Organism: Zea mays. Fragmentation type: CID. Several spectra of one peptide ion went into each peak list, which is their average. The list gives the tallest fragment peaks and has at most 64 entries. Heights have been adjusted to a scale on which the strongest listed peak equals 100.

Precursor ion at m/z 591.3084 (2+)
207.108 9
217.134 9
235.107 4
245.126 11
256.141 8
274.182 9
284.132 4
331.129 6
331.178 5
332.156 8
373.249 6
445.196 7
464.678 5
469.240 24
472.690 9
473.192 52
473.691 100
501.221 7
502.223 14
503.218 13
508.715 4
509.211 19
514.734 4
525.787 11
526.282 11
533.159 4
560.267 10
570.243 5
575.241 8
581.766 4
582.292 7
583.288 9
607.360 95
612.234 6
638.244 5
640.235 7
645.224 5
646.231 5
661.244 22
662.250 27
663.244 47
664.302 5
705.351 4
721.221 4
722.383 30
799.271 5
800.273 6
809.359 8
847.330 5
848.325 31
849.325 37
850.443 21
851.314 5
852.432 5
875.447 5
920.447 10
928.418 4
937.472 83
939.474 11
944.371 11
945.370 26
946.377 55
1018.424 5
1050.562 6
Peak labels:
274.182 y2
373.249 y3
607.360 y5
722.383 y6
850.443 y7
937.472 y8
469.240 y8++
1050.562 y9
525.787 y9++
245.126 b2
332.156 b3
575.241 b5
809.359 b7
705.351 y6-NH3
920.447 y8-NH3
217.134 a2
582.292 p-H2O++
526.282 y9++ iso1
Candidates:
1) MLSQDPHVVR, high
Matched intensity: 36%